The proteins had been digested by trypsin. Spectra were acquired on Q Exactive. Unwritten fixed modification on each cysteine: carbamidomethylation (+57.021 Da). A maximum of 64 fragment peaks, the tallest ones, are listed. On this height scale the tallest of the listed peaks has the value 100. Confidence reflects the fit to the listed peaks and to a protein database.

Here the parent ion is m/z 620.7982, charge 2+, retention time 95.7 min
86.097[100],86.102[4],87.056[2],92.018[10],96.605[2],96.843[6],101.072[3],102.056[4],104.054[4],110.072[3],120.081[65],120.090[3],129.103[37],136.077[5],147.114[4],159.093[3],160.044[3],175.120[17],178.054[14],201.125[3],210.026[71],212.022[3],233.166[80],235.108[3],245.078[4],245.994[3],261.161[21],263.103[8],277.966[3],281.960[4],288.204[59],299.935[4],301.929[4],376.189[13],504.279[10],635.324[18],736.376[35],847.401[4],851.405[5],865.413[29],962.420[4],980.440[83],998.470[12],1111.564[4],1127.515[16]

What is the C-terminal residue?
Arginine (R).

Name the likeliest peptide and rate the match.
LFDETMTDLR
Match probability: 99%

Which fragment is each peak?
175.12 [y1], 288.20 [y2], 504.28 [y4], 635.32 [y5], 736.38 [y6], 865.41 [y7], 980.44 [y8], 1127.52 [y9], 261.16 [b2], 376.19 [b3], 847.40 [y7-H2O], 962.42 [y8-H2O], 233.17 [a2], 235.11 [FD-CO internal], 245.08 [DE internal], 263.10 [FD internal], 86.10 [immonium L/I], 102.06 [immonium E], 104.05 [immonium M], 120.08 [immonium F]

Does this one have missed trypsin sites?
Zero missed sites.

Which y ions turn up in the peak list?
y1, y2, y4, y5, y6, y7, y8 and y9.